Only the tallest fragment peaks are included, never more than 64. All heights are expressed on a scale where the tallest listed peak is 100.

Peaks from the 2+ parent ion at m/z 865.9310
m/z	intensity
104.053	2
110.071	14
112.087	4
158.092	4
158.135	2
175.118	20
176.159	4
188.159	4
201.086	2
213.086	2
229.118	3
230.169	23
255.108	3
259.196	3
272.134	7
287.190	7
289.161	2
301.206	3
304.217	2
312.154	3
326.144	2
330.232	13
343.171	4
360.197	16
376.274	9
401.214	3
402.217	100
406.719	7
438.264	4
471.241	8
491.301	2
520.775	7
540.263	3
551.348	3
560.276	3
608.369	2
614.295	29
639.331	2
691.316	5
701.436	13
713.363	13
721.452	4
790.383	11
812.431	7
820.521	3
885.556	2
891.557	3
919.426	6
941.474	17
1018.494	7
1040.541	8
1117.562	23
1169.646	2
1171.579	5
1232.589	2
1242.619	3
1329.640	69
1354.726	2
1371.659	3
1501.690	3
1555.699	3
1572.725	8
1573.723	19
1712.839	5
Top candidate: [+229.1629]-GDPDVVEVMAEANR (0.99)
Mass error: -1.9 ppm | Matched intensity: 73% | Backbone bonds with an ion: 13 of 13 | From protein: VWFA domain-containing protein (NEMVEDRAFT_v1g207953, A7S7E3) | Position in protein: 6168-6181 | Observed mass: 1729.847 Da
Labelled peaks:
* 402.22 = b2
* 1329.64 = y12
* 614.30 = b4
* 1117.56 = y10
* 230.17 = whole tag
* 175.12 = y1
* 941.47 = b7
* 360.20 = y3
* 713.36 = b5
* 790.38 = y7
* 1040.54 = b8
* 1018.49 = y9
* 287.19 = b1
* 812.43 = b6
* 272.13 = y2-17
* 919.43 = y8
* 1171.58 = b9
* 691.32 = y6
* 158.09 = y1-17
* 112.09 = imm(R-17)
* 343.17 = y3-17
* 1242.62 = b10
* 1371.66 = b11
* 560.28 = y5
* 229.12 = internal-VE
* 312.15 = internal-PDV
* 259.20 = a1
* 540.26 = internal-PDVVE
* 213.09 = internal-DP
* 1232.59 = y11
* 104.05 = imm(M)
* 201.09 = internal-AE
* 639.33 = internal-PDVVEV
* 289.16 = y2

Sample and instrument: Origin (species): Nematostella vectensis. Sample conditions: material: decellularized mesoglea (extracellular matrix). Enzyme used for proteolysis: trypsin. Instrument | Q Exactive.